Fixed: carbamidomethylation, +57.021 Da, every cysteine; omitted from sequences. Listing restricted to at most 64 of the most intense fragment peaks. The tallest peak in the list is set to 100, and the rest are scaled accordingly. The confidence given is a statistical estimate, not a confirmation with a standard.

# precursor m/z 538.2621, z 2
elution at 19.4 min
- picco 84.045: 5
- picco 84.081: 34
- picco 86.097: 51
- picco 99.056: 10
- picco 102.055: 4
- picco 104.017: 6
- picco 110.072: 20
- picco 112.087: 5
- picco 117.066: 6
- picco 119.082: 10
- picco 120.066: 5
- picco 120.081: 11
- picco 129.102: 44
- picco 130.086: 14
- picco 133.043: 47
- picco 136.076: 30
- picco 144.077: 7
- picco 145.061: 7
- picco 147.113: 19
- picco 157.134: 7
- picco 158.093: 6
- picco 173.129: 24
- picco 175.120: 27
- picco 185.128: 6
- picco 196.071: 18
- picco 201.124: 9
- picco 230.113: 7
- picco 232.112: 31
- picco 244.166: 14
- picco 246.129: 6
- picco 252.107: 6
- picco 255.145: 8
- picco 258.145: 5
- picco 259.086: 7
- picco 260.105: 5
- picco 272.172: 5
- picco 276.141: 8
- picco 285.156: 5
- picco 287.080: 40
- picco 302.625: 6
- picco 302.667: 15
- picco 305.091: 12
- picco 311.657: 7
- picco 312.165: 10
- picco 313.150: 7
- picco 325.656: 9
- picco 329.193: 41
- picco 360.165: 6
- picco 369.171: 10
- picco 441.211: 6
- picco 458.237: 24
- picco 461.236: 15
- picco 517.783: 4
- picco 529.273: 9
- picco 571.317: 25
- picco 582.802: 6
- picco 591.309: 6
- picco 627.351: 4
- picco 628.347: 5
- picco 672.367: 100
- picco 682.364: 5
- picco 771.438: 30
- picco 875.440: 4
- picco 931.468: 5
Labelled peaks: y1 +R (175.120), y2 +P (272.172), y3 +G (329.193), y4 +E (458.237), y5 +I (571.317), y6 +T (672.367), y7 +V (771.438), y8 +C (931.468), b2 +GS (145.061), b3 +C (305.091), y1-NH3 (158.093), y2-NH3 (255.145), y3-NH3 (312.165), y4-NH3 (441.211), b3-H2O (287.080), a2 (117.066), internal-VT-CO (173.129), internal-VT (201.124), internal-CV-CO (232.112), internal-CV (260.105), E-H2O immonium (84.045), L/I immonium (86.097), E immonium (102.055), R-NH3 immonium (112.087), C(cam) immonium (133.043)
Interpretation: GSCVTIEGPR [99%]
Modifications: only the fixed ones
Molecular formula: C43H74N14O16S
Theoretical neutral mass: 1074.5128 Da
Error: -2.9 ppm
Cleavages seen: 8 of 9
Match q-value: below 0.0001
Precursor neutral mass: 1074.510 Da
Order not shown by the fragments: G1-S2

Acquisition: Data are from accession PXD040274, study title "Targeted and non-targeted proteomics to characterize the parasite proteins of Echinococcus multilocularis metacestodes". In terms of species, the sample is from Echinococcus multilocularis. Conditions of this sample: material: metacestode vesicle tissue; method: nanoLC C18, Q Exactive, data-dependent label-free. enzyme=trypsin. Dissociation method: HCD.